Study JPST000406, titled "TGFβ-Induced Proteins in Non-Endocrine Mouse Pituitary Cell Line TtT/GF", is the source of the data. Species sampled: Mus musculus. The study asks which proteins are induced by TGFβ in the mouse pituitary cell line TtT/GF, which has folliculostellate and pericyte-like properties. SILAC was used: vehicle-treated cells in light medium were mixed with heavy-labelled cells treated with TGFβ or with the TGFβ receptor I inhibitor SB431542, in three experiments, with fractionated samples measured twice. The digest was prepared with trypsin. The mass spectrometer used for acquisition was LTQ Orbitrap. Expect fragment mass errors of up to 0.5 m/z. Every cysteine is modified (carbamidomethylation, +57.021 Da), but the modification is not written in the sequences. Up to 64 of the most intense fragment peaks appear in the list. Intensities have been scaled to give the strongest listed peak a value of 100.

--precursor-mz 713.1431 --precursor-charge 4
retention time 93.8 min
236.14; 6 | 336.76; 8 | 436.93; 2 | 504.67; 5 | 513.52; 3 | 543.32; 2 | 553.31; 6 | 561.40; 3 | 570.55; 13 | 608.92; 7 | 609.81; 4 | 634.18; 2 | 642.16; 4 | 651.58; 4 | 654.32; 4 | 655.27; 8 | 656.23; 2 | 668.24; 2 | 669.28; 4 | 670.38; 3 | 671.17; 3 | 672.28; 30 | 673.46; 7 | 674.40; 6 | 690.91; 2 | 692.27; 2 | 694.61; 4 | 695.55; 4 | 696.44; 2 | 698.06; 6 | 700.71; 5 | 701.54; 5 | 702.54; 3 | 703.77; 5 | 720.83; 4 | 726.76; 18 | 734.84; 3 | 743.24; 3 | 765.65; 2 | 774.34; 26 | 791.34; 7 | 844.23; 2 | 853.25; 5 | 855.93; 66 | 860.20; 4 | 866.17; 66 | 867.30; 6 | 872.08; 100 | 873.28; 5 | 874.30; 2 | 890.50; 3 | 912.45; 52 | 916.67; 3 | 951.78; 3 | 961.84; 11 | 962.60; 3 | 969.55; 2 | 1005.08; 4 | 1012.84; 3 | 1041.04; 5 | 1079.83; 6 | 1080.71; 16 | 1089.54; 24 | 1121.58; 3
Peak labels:
m/z 872.08: y23+++
m/z 855.93: y14++
m/z 866.17: y23-H2O+++
m/z 912.45: y15++
m/z 672.28: y5 or b6
m/z 774.34: y13++
m/z 1089.54: y19++ or b20++
m/z 726.76: y19+++
m/z 1080.71: b20-H2O++ or y19-H2O++
m/z 570.55: b11++
m/z 961.84: y16++
m/z 655.27: b6-NH3 or y5-NH3
m/z 236.14: b2
m/z 1041.04: y18++
m/z 890.50: y7
m/z 1121.58: b11-H2O
Proposed peptide: TK(+6)PPLEPGTVLYEAELSQFAEDIR(+6)K(+6) (confidence 99%)
Monoisotopic mass: 2848.5357 Da
Explained intensity: 70%
Bond coverage: 8 of 24
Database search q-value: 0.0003
Protein: Protein Niban 1 (Niban1, Q3UW53)
Location: 61-85
Organism: Mus musculus
Precursor neutral mass: 2848.543 Da
Residues the ladder does not order: T1-K2, P3-E6, G8-T9, E13-Q18, F19-K25